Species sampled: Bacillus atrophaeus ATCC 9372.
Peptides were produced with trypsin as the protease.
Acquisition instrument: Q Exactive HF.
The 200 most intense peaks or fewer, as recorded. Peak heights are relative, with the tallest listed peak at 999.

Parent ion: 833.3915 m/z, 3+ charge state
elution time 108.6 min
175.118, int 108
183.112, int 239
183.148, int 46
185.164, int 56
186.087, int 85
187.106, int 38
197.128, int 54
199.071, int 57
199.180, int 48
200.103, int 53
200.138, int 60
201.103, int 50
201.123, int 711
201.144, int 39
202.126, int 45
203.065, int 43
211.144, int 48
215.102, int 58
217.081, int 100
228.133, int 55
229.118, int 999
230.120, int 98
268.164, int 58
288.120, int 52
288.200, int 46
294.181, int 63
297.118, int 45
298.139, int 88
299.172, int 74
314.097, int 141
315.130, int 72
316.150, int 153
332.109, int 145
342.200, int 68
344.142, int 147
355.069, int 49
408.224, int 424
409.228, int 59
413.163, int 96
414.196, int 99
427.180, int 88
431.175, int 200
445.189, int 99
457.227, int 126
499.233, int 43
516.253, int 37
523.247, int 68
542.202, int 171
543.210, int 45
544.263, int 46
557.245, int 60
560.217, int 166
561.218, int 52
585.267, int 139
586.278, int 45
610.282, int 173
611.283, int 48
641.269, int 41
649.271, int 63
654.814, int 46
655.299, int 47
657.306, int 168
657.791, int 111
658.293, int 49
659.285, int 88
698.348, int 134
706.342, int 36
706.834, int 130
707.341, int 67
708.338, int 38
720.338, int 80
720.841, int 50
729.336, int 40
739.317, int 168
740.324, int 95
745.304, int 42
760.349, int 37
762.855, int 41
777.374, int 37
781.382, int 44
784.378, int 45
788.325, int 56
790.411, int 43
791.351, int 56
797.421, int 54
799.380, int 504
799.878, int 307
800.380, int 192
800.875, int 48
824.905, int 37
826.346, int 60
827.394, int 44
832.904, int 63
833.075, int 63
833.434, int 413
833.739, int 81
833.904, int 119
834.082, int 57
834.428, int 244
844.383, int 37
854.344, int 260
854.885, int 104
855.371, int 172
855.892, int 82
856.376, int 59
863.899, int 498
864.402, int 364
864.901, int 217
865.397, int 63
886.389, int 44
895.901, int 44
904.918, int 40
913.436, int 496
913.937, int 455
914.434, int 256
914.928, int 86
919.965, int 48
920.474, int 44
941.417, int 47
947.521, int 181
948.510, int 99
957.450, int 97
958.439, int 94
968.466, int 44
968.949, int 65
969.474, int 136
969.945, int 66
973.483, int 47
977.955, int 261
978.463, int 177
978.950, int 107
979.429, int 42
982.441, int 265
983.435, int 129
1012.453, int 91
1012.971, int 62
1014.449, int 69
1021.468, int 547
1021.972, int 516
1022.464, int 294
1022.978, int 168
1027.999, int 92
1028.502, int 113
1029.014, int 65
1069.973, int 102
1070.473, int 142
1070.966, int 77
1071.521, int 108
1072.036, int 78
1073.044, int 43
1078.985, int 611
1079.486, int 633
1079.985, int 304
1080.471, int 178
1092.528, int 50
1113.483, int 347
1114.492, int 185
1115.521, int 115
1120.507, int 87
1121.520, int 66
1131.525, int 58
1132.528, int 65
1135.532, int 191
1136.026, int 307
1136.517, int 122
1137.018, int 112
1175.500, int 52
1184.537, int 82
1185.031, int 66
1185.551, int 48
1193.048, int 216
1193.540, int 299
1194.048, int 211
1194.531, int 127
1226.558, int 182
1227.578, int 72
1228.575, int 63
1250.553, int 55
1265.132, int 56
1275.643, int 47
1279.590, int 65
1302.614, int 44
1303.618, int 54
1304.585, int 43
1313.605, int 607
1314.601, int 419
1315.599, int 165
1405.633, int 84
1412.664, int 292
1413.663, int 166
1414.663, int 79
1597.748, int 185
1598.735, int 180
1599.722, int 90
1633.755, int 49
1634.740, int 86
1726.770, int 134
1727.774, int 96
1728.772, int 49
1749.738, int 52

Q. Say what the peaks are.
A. y2 +FK 294.181; y4 +GG 408.224; y5 +D 523.247; y6 +S 610.282; y7 +E 739.317; y8 +D 854.344; y9 +K 982.441; y10 +M 1113.483; y10²⁺ 557.245; y11 +L 1226.558; y12 +S 1313.605; y12²⁺ 657.306; y13 +V 1412.664; y13²⁺ 706.834; y15 +GQ 1597.748; y15²⁺ 799.380; y16 +E 1726.770; y16²⁺ 863.899; y17²⁺ +V 913.436; y18²⁺ +E 977.955; y19²⁺ +S 1021.468; y20²⁺ +D 1078.985; y21²⁺ +I 1135.532; y22²⁺ +D 1193.048; b2 +ID 229.118; b3 +I 342.200; b4 +D 457.227; b5 +S 544.263; b9 958.439; y16-H2O²⁺ 854.885; y16-NH3²⁺ 855.371; y17-NH3²⁺ 904.918; y18-H2O²⁺ 968.949; y19-H2O²⁺ 1012.453; y19-NH3²⁺ 1012.971; y20-H2O²⁺ 1069.973; y22-NH3²⁺ 1184.537; b6-H2O 655.299; a2 201.123; precursor-H2O³⁺ 827.394; internal-GQ 186.087; internal-VS 187.106; internal-SE-H2O 199.071; internal-QV-CO 200.138; internal-DS 203.065; internal-SE 217.081; internal-QV 228.133; internal-EGQ-H2O 297.118; internal-IDS-H2O 298.139; internal-DSE-H2O 314.097; internal-EGQ 315.130; internal-IDS 316.150; internal-DSE 332.109; internal-DID 344.142; internal-VEGQ 414.196; internal-DIDS 431.175; internal-IDSE 445.189; a2 iso1 202.126; b2 iso1 230.120; y4 iso1 409.228; y6 iso1 611.283; y13²⁺ iso1 707.341; y7 iso1 740.324; y15²⁺ iso1 799.878; y15²⁺ iso2 800.380; y15²⁺ iso3 800.875; y16²⁺ iso1 864.402; y16²⁺ iso2 864.901; y16²⁺ iso3 865.397; y17²⁺ iso1 913.937; y17²⁺ iso2 914.434; y17²⁺ iso3 914.928; y18²⁺ iso1 978.463; y19²⁺ iso1 1021.972; y20-H2O²⁺ iso1 1070.473; y20-H2O²⁺ iso2 1070.966; y20²⁺ iso1 1079.486; y20²⁺ iso2 1079.985; y10 iso1 1114.492; y21²⁺ iso1 1136.026; y22-NH3²⁺ iso1 1185.031; y22²⁺ iso1 1193.540; y22²⁺ iso2 1194.048; y12 iso1 1314.601; y12 iso2 1315.599; y13 iso1 1413.663; y13 iso2 1414.663; y16 iso1 1727.774; y16 iso2 1728.772

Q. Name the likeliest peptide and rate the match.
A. {"IDIDSEVEGQVSLMKDESDGGFK": "99%"}